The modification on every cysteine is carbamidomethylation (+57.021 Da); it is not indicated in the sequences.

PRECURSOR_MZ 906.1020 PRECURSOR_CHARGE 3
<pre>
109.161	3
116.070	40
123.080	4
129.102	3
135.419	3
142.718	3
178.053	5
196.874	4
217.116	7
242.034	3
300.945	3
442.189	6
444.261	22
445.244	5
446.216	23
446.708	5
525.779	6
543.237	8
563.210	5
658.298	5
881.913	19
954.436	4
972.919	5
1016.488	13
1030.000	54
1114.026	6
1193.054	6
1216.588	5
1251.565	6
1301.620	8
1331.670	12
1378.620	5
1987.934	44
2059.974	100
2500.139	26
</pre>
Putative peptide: ALGTAVHGDTAGDRPGASQPQAPAGTDTP (low)
Fragment ions:
  116.070 y1
  217.116 y2
  442.189 internal PAGTD
  543.237 y6-H2O
  658.298 y7
  881.913 b19^2
  954.436 y10
  1030.000 b22^2
  1114.026 b24^2
  1193.054 b26^2
  1987.934 b21
  2500.139 b27

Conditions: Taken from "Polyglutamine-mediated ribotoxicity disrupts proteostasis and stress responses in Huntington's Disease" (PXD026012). Organisms in this study: Homo sapiens and Mus musculus. Experimental condition: method: HCD, Orbitrap MS/MS peak list (MaxQuant). Protease used: trypsin. Where isotope peaks gave a fragment's charge, it was converted to its singly charged m/z.